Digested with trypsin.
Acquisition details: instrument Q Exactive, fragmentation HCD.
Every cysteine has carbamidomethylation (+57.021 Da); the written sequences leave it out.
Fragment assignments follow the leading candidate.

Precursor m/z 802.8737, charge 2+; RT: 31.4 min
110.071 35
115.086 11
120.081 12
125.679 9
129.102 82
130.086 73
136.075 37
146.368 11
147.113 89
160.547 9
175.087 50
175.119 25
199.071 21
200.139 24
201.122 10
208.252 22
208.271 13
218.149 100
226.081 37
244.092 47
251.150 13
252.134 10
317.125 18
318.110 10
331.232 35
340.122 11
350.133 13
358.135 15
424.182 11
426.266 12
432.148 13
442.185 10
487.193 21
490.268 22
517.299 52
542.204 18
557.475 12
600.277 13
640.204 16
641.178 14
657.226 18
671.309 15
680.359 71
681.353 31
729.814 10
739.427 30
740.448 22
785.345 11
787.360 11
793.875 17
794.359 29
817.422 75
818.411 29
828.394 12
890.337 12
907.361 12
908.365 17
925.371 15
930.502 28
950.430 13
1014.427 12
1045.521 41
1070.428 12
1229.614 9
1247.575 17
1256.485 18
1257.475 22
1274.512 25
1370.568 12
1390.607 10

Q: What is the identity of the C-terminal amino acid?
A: It is lysine (K).

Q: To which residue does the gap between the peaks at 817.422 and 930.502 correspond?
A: It works out to 113.080, which fits leucine or isoleucine (L/I) (residue mass 113.084).

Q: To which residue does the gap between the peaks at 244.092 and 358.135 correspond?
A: That is a gap of 114.043, so it matches asparagine (N) (residue mass 114.043).

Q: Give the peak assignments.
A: 147.113 y1 +K; 218.149 y2 +A; 331.232 y3 +I; 517.299 y5 +GE; 680.359 y6 +Y; 817.422 y7 +H; 930.502 y8 +L; 1045.521 y9 +D; 244.092 b2 +EN; 358.135 b3 +N; 925.371 b7; 1274.512 b10 +YGE; 729.814 b12++ +IA; 129.102 y1-H2O; 130.086 y1-NH3; 200.139 y2-H2O; 201.122 y2-NH3; 1229.614 y10-H2O; 226.081 b2-H2O; 340.122 b3-H2O; 542.204 b4-H2O; 657.226 b5-H2O; 907.361 b7-H2O; 908.365 b7-NH3; 1070.428 b8-H2O; 1256.485 b10-H2O; 1257.475 b10-NH3; 1370.568 b11-NH3; 793.875 parent-H2O++; 794.359 parent-NH3++; 251.150 internal LH; 317.125 internal NW(ox); 318.110 internal W(ox)D; 350.133 internal YGE; 432.148 internal NW(ox)D; 487.193 internal HYGE; 110.071 imm H; 136.075 imm Y

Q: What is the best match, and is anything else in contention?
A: ENNW(ox)DLHYGEIAK
Assignment confidence: strong
Alternative assignments: nothing close

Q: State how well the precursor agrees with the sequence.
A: Calculated m/z 802.8706 implies an error of +3.8 ppm.

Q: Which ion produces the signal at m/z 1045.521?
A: The peak at m/z 1045.521 is assigned to y9, which represents the last 9 residues (DLHYGEIAK), charge 1+.